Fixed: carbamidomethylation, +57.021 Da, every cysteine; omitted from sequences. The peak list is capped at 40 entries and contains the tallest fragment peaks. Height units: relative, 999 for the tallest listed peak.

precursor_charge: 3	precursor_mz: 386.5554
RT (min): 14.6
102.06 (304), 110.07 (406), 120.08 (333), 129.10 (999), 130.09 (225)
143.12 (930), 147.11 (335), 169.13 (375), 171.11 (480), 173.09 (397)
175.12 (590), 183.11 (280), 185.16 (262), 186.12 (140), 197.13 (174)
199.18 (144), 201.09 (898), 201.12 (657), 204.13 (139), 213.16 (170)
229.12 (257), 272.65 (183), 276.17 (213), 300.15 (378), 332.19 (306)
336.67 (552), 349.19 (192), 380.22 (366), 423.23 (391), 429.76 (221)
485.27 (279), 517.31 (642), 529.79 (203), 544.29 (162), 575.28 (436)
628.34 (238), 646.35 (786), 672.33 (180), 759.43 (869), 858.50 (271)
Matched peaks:
| m/z | ion |
|---|---|
| 102.06 | imm. E |
| 129.10 | y(1)-H2O |
| 130.09 | y(1)-NH3 |
| 143.12 | a(2) |
| 147.11 | y(1) |
| 171.11 | b(2) |
| 173.09 | internal AE-CO |
| 185.16 | internal VL-CO |
| 186.12 | y(2)-H2O |
| 201.09 | internal AE |
| 201.12 | internal EV-CO |
| 204.13 | y(2) |
| 213.16 | internal VL |
| 229.12 | internal EV |
| 300.15 | b(3) |
| 332.19 | y(4) |
| 380.22 | y(8)^2+ |
| 429.76 | y(9)^2+ |
| 485.27 | y(10)-H2O^2+ |
| 517.31 | y(6) |
| 529.79 | y(11)^2+ |
| 628.34 | y(7)-H2O |
| 646.35 | y(7) |
| 759.43 | y(8) |
| 858.50 | y(9) |
Candidates, best first: {"VAEVLEGKGAGK": 0.99}
Elemental formula: C50H88N14O17; Precursor mass error: -0.7 ppm; Share of listed intensity explained: 70%; Bond coverage: 9 of 11; Protein match: Alanyl-tRNA editing protein Aarsd1 (AARSD1, Q9BTE6); Species: Homo sapiens; Precursor neutral mass: 1156.644 Da; Order not fixed by the main ion series: G7-K8, G9-A10

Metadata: The sample comes from Homo sapiens. Experimental condition: material: ejaculated spermatozoa. Digestion was done with trypsin. Fragment ions were generated by HCD.